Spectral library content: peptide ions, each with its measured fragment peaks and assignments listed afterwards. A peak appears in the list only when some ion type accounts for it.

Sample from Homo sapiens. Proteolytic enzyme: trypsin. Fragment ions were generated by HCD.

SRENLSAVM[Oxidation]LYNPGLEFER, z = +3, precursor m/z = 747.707
```
mass=120.08, height=303 (immonium F)
mass=136.08, height=523 (immonium Y)
mass=155.08, height=116 (internal-PG)
mass=175.12, height=171 (y1)
mass=215.14, height=61 (internal-LE-CO)
mass=226.12, height=117 (y3++)
mass=243.14, height=71 (internal-LE)
mass=244.09, height=61 (internal-EN)
mass=249.12, height=86 (internal-EF-CO)
mass=277.12, height=83 (internal-EF)
mass=278.12, height=80 (internal-YN)
mass=424.22, height=210 (y7++)
mass=429.23, height=77 (b8++)
mass=451.23, height=121 (y3)
mass=494.23, height=86 (b9-NH3++)
mass=502.75, height=87 (b9++)
mass=580.27, height=102 (y4)
mass=693.36, height=73 (y5)
mass=730.39, height=71 (a7)
mass=742.36, height=86 (y12++)
mass=750.38, height=199 (y6)
mass=758.38, height=305 (b7)
mass=829.45, height=94 (a8)
mass=847.43, height=999 (y7)
mass=857.45, height=276 (b8)
mass=944.46, height=60 (y8-NH3)
mass=945.46, height=61 (y8-NH3 M+1)
mass=961.48, height=451 (y8)
mass=1004.49, height=213 (b9)
mass=1117.58, height=132 (b10)
mass=1124.54, height=275 (y9)
mass=1237.63, height=129 (y10)
```
Match probability: 99%

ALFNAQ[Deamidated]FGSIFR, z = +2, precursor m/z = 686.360
```
mass=120.08, height=663 (immonium F)
mass=157.13, height=559 (a2)
mass=175.12, height=149 (y1)
mass=185.13, height=387 (b2)
mass=186.09, height=63 (internal-NA)
mass=234.12, height=72 (internal-FN-CO)
mass=262.12, height=316 (internal-FN)
mass=305.16, height=56 (y2-NH3)
mass=322.19, height=98 (y2)
mass=332.20, height=85 (b3)
mass=333.16, height=141 (internal-FNA)
mass=405.21, height=106 (internal-FGSI)
mass=517.28, height=107 (b5)
mass=522.30, height=89 (y4)
mass=579.32, height=569 (y5)
mass=726.39, height=999 (y6)
mass=837.43, height=89 (y7-H2O)
mass=855.43, height=937 (y7)
mass=926.47, height=801 (y8)
mass=1023.48, height=107 (y9-NH3)
mass=1040.52, height=854 (y9)
mass=1170.56, height=144 (y10-NH3)
mass=1187.58, height=578 (y10)
```
Match probability: 99%

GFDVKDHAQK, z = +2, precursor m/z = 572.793
```
mass=101.07, height=100 (immonium Q)
mass=110.07, height=756 (immonium H)
mass=120.08, height=587 (immonium F)
mass=129.10, height=999 (y1-H2O)
mass=130.09, height=274 (y1-NH3)
mass=147.11, height=376 (y1)
mass=177.10, height=980 (a2)
mass=181.11, height=100 (internal-HA-CO)
mass=205.10, height=376 (b2)
mass=209.10, height=438 (internal-HA)
mass=253.09, height=116 (internal-DH)
mass=257.16, height=196 (y2-H2O)
mass=258.15, height=168 (y2-NH3)
mass=275.17, height=96 (y2)
mass=320.13, height=616 (b3)
mass=324.13, height=122 (internal-DHA)
mass=337.16, height=90 (internal-HAQ)
mass=346.21, height=127 (y3)
mass=413.23, height=178 (y7++)
mass=483.27, height=187 (y4)
mass=563.79, height=84 (p-H2O++)
mass=580.29, height=104 (y5-H2O)
mass=598.30, height=287 (y5)
mass=662.32, height=87 (b6)
mass=708.38, height=49 (y6-H2O)
mass=709.37, height=43 (y6-NH3)
mass=726.39, height=317 (y6)
mass=799.38, height=110 (b7)
mass=825.46, height=168 (y7)
mass=870.42, height=152 (b8)
mass=923.46, height=91 (y8-NH3)
mass=940.49, height=191 (y8)
```
Match probability: 99%

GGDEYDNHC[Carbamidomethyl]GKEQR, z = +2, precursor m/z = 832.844
```
mass=110.07, height=172 (immonium H)
mass=136.08, height=74 (immonium Y)
mass=175.12, height=578 (y1)
mass=230.08, height=396 (b3)
mass=245.08, height=270 (internal-DE)
mass=303.18, height=954 (y2)
mass=359.12, height=146 (b4)
mass=432.22, height=289 (y3)
mass=457.72, height=101 (y7++)
mass=506.23, height=126 (y8-NH3++)
mass=514.74, height=322 (y8++)
mass=572.25, height=166 (y9++)
mass=617.34, height=634 (y5)
mass=645.27, height=102 (y10-NH3++)
mass=653.78, height=358 (y10++)
mass=709.30, height=134 (y11-H2O++)
mass=709.80, height=324 (y11-NH3++)
mass=718.31, height=368 (y11++)
mass=760.34, height=121 (y6-NH3)
mass=777.37, height=960 (y6)
mass=824.33, height=999 (p-NH3++)
mass=888.32, height=288 (b8)
mass=914.43, height=451 (y7)
mass=1011.44, height=105 (y8-NH3)
mass=1028.48, height=544 (y8)
mass=1126.48, height=114 (y9-NH3)
mass=1143.49, height=322 (y9)
mass=1233.47, height=101 (b11)
mass=1306.56, height=108 (y10)
mass=1344.50, height=117 (b12-H2O)
```
Match probability: 99%